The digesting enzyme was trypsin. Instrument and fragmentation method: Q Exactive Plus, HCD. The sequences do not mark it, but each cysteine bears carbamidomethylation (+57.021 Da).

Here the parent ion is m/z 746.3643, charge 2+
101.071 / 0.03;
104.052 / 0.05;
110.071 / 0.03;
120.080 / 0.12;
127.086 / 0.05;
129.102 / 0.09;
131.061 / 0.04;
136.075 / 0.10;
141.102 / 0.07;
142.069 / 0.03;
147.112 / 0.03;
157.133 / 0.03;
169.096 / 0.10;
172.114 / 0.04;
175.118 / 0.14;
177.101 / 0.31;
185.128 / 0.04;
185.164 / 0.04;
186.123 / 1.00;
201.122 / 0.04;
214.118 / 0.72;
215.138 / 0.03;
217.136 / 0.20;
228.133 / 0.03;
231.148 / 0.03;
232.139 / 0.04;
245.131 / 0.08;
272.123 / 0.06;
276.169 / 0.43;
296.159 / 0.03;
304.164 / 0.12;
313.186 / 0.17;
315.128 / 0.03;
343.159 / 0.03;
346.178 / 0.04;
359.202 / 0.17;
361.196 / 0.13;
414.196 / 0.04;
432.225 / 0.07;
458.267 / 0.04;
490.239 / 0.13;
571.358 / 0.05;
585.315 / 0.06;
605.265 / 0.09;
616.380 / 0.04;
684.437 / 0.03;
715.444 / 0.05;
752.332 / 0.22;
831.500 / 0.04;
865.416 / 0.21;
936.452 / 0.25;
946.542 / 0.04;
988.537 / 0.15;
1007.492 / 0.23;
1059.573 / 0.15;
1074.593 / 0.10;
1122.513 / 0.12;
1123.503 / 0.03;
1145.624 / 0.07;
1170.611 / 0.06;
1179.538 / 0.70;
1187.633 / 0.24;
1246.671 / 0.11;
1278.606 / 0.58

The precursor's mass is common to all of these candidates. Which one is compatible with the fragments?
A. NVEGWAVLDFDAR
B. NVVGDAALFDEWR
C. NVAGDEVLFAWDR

It is B, NVVGDAALFDEWR. How many b and y ions does each candidate match? 4 for A, 13 for B and 3 for C.

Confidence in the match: confident
Labelled peaks: immonium F (120.080) | int(AL-28) (157.133) | y(1) (175.118) | int(AL) (185.128) | a(2) (186.123) | b(2) (214.118) | int(VGD) (272.123) | b(3)-17 (296.159) | b(3) (313.186) | int(GDAA) (315.128) | int(VGDA) (343.159) | y(2) (361.196) | y(3) (490.239) | y(4) (605.265) | y(5) (752.332) | y(6) (865.416) | y(7) (936.452) | y(8) (1007.492) | y(9) (1122.513) | y(10) (1179.538) | y(11) (1278.606)